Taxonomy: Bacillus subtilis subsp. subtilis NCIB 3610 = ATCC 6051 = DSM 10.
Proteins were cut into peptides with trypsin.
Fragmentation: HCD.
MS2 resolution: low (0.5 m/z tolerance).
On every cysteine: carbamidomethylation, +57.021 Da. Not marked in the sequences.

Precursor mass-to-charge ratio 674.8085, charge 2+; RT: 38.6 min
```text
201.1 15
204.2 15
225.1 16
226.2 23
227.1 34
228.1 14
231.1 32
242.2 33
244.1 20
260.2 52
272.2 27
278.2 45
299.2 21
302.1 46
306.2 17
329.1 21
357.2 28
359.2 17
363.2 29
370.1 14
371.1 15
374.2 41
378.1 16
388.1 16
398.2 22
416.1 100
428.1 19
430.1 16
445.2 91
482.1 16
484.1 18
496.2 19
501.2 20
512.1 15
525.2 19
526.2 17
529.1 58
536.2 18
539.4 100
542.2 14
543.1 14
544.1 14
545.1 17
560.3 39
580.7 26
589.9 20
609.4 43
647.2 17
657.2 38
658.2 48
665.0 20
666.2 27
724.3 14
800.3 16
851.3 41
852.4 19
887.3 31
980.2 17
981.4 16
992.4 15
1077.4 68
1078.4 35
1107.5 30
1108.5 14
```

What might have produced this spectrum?
1. GLTPEWEEEMK [0.99]

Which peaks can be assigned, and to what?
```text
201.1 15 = ?
204.2 15 = ?
225.1 16 = ?
226.2 23 = ?
227.1 34 = ?
228.1 14 = ?
231.1 32 = ?
242.2 33 = ?
244.1 20 = a3
260.2 52 = y2-H2O
272.2 27 = b3
278.2 45 = y2
299.2 21 = ?
302.1 46 = ?
306.2 17 = ?
329.1 21 = ?
357.2 28 = ?
359.2 17 = ?
363.2 29 = ?
370.1 14 = ?
371.1 15 = ?
374.2 41 = ?
378.1 16 = ?
388.1 16 = ?
398.2 22 = ?
416.1 100 = ?
428.1 19 = ?
430.1 16 = ?
445.2 91 = ?
482.1 16 = ?
484.1 18 = ?
496.2 19 = ?
501.2 20 = ?
512.1 15 = ?
525.2 19 = ?
526.2 17 = ?
529.1 58 = ?
536.2 18 = y4
539.4 100 = y8++
542.2 14 = ?
543.1 14 = ?
544.1 14 = ?
545.1 17 = ?
560.3 39 = ?
580.7 26 = ?
589.9 20 = y9++
609.4 43 = ?
647.2 17 = ?
657.2 38 = ?
658.2 48 = ?
665.0 20 = ?
666.2 27 = ?
724.3 14 = ?
800.3 16 = ?
851.3 41 = y6
852.4 19 = y6 M+1
887.3 31 = ?
980.2 17 = y7
981.4 16 = ?
992.4 15 = ?
1077.4 68 = y8
1078.4 35 = y8 M+1
1107.5 30 = ?
1108.5 14 = ?
```

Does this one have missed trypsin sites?
It has none.

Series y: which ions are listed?
y2, y4, y6, y7, y8 and y9.

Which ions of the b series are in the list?
b3.